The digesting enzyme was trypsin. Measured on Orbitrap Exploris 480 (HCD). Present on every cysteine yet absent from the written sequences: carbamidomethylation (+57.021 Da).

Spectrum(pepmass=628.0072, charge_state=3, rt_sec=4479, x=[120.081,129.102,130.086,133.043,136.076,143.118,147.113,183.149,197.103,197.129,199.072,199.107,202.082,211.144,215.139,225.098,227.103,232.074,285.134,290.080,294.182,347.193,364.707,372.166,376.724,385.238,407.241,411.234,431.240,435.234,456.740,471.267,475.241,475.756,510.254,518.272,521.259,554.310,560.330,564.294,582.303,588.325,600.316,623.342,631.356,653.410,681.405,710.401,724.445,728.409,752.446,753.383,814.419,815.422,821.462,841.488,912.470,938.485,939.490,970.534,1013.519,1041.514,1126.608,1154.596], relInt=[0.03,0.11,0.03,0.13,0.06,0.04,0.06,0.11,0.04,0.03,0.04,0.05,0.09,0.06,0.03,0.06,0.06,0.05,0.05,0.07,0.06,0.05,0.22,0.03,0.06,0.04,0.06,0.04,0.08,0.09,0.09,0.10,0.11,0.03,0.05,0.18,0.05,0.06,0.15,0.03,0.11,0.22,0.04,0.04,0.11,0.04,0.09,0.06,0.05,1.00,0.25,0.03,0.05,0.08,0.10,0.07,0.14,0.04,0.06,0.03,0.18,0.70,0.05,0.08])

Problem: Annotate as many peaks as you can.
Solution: 147.11 [y1 +K], 294.18 [y2 +F], 431.24 [y3 +H], 518.27 [y4 +S], 631.36 [y5 +L], 728.41 [y6 +P], 364.71 [y6++], 841.49 [y7 +I], 970.53 [y8 +E], 202.08 [b2 +SN], 471.27 [b4 +LR], 681.41 [b6 +PI], 752.45 [b7 +A], 376.72 [b7++], 912.47 [b8 +C], 456.74 [b8++], 1041.51 [b9 +E], 521.26 [b9++], 1154.60 [b10 +I], 129.10 [y1-H2O], 130.09 [y1-NH3], 710.40 [y6-H2O], 653.41 [a6], 724.45 [a7], 1013.52 [a9], 1126.61 [a10], 183.15 [internal-PI-CO], 197.10 [internal-SH-CO], 211.14 [internal-PI], 225.10 [internal-SH], 232.07 [internal-AC], 285.13 [internal-HF], 290.08 [internal-CE], 372.17 [internal-SHF], 435.23 [internal-PLSH], 582.30 [internal-PLSHF], 120.08 [immonium F], 133.04 [immonium C(cam)]

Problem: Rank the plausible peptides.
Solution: SNLRPIACEIPLSHFK (confidence 0.99)